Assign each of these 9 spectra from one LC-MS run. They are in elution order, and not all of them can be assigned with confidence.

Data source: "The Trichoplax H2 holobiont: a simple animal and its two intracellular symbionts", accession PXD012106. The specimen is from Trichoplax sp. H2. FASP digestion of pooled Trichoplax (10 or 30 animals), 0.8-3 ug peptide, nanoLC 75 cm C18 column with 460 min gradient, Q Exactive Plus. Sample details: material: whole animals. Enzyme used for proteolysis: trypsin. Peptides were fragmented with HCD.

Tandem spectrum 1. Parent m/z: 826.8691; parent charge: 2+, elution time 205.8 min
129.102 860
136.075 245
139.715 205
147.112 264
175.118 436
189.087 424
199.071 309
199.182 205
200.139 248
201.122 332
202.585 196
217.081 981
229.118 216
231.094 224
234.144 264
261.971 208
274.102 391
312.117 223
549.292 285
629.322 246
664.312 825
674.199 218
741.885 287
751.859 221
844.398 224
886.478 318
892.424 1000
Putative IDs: unknown

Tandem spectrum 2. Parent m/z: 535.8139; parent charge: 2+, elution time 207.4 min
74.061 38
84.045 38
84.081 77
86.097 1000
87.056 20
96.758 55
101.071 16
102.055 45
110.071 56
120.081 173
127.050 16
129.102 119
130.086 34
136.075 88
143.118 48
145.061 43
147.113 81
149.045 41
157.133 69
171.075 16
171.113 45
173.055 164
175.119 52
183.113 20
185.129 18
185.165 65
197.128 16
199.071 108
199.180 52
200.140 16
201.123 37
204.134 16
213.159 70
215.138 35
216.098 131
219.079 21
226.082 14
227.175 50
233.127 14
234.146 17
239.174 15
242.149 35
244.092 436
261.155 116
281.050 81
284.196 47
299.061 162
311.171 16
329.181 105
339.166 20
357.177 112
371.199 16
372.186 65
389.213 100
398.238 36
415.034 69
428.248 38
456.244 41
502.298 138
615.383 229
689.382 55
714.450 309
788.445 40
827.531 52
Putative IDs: not identified

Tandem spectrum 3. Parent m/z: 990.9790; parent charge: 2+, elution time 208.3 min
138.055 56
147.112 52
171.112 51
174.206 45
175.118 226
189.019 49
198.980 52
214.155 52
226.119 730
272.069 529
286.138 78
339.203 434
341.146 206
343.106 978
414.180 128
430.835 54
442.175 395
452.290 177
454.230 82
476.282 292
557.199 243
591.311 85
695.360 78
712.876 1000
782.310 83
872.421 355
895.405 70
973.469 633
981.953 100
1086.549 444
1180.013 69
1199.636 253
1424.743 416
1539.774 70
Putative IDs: no reliable match

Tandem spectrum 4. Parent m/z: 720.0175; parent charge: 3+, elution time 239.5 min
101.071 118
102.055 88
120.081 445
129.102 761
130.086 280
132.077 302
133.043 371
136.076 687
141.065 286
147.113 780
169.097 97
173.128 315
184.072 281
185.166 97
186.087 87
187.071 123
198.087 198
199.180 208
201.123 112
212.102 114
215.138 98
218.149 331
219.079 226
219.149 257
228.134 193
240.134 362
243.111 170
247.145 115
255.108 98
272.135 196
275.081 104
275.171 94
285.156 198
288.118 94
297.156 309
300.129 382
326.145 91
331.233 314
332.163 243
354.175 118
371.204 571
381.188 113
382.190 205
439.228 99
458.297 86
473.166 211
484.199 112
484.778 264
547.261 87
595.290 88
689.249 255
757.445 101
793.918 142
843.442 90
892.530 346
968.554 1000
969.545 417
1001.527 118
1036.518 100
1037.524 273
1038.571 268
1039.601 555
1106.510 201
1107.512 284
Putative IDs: {"DQENNNVEITGLAENIEGAK": 0.45}
Fragment matches: 101.071 is immonium Q, 102.055 is immonium E, 129.102 is y1-H2O, 130.086 is y1-NH3, 147.113 is y1, 201.123 is y2-NH3, 218.149 is y2, 275.171 is y3, 1001.527 is y10
Probable co-eluting peptide: GGAGGVFYNVAIIAK, 2+, precursor 718.90. Ions: 186.087 is b3, 243.111 is b4, 300.129 is b5, 331.233 is y3

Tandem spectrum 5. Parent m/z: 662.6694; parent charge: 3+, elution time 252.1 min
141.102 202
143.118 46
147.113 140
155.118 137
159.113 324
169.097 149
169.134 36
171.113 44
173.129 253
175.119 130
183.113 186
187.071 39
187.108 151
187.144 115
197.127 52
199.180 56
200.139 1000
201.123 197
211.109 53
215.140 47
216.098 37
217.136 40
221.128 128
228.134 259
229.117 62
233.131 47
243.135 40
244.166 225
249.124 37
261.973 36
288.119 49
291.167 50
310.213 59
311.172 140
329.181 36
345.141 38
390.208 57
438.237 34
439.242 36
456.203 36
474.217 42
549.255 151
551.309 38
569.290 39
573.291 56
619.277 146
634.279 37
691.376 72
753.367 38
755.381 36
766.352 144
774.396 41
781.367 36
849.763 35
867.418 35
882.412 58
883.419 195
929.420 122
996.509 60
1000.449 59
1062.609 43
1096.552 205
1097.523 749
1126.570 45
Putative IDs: unidentified

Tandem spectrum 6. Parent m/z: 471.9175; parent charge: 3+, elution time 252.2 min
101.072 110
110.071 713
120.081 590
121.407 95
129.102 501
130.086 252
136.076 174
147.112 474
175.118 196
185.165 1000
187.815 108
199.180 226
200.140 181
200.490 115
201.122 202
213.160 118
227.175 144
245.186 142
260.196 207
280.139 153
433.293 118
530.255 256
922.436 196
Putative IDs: no peptide assigned

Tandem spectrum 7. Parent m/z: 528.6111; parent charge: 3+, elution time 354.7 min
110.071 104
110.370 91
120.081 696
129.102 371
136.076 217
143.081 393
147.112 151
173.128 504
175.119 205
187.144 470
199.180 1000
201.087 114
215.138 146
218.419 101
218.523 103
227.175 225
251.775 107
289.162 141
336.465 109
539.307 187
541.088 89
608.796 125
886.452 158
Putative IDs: {"LIAAAEEAFEHINR": 0.90}
PTMs: none; Chemical formula: C70H110N20O22; Intensity explained: 56%; Cleavages seen: 5 of 13; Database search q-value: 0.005; Order not shown by the fragments: A3-E7, A8-E10, H11-I12
Fragment matches: 110.071 is immonium H, 120.081 is immonium F, 143.081 is internal AA, 175.119 is y1, 199.180 is a2, 201.087 is internal AE, 227.175 is b2, 289.162 is y2, 539.307 is y4, 886.452 is y7

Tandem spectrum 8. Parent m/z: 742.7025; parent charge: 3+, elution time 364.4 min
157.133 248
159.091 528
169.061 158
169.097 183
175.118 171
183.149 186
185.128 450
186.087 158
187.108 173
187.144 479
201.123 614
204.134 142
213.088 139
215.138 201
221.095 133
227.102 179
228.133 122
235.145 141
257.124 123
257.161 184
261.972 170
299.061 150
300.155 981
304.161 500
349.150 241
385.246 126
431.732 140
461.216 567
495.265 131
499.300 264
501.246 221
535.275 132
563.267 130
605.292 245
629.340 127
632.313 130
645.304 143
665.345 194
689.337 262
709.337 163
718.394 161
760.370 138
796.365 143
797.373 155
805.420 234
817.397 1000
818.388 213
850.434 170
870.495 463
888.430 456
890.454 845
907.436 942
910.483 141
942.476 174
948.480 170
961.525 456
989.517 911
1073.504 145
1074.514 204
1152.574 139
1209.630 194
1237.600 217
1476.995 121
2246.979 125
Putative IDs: no peptide assigned

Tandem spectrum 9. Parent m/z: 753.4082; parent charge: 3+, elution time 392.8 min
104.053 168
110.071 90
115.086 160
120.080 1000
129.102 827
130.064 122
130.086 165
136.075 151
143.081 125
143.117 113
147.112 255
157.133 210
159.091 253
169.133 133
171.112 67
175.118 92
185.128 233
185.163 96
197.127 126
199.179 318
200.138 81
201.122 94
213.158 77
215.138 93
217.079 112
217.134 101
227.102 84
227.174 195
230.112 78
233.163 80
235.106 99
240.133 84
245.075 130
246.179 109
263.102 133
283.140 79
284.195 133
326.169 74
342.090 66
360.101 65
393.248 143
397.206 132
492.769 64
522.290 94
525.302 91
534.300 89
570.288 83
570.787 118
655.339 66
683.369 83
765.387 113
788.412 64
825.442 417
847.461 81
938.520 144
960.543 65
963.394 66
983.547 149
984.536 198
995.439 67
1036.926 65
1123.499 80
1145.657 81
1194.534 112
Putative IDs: {"LLELGDEEDVGKIEIAPYVR": 0.70}
Fragment matches: 136.075 is immonium Y, 175.118 is y1, 199.179 is a2, 227.174 is b2, 534.300 is y4, 847.461 is y7, 960.543 is y8, 1145.657 is y10
Probable co-eluting peptide: AASAKPEVAIFDEDDEKAQDDGWEFVK, 4+, precursor 753.35. Ions: 143.081 is b2, 147.112 is y1, 230.112 is b3, 246.179 is y2, 393.248 is y3, 522.290 is y4, 655.339 is b7, 765.387 is y6, 825.442 is b9, 938.520 is b10, 995.439 is y8, 1123.499 is y9, 1194.534 is y10